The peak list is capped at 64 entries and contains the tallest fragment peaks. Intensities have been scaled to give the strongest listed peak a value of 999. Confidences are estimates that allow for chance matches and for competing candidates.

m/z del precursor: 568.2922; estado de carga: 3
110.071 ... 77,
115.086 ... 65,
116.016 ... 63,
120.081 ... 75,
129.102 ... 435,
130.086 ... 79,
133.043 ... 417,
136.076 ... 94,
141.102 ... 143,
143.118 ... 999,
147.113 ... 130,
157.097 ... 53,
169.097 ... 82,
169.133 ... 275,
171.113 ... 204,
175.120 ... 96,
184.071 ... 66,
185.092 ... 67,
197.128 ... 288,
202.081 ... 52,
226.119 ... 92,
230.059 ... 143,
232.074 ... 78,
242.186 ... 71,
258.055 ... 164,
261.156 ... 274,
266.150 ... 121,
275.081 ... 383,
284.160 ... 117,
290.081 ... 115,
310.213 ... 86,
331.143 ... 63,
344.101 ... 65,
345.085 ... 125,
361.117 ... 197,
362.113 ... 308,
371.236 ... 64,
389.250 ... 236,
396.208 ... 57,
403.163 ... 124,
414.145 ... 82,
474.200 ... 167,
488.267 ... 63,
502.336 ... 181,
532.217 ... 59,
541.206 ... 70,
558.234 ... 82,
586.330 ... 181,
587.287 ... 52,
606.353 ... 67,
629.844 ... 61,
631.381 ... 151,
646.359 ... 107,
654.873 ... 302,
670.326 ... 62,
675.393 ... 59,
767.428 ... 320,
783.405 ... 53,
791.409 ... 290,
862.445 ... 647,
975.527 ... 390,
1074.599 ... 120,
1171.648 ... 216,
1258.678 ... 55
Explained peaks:
147.113  y1
261.156  y3
389.250  y4
502.336  y5
631.381  y6
791.409  y7
396.208  y7^2
862.445  y8
975.527  y9
488.267  y9^2
1074.599  y10
1171.648  y11
586.330  y11^2
1258.678  y12
629.844  y12^2
171.113  b2
331.143  b3
532.217  b5
129.102  y1-18
130.086  y1-17
143.118  a2
157.097  int. SP-28
169.133  int. PV-28
184.071  int. NS-18
185.092  int. SP
197.128  int. PV
202.081  int. NS
232.074  int. AC[+57.0215]
242.186  int. LK
266.150  int. SPV-18
275.081  int. C[+57.0215]N
284.160  int. SPV
290.081  int. C[+57.0215]E
310.213  int. PVI
344.101  int. C[+57.0215]NS-18
361.117  int. AC[+57.0215]E
362.113  int. C[+57.0215]NS
403.163  int. C[+57.0215]EL
474.200  int. IAC[+57.0215]E
670.326  int. PVIAC[+57.0215]E
133.043  Imm-C(cam)
Peptide: AVC[+57.0215]NSPVIAC[+57.0215]ELKGGK
Assignment confidence: 99%
Alternative assignments: none in contention
Monoisotopic mass: 1701.8542 Da

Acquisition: Experimental condition: run type: standard. Acquired with HCD fragmentation. Origin: chemical peptide synthesis.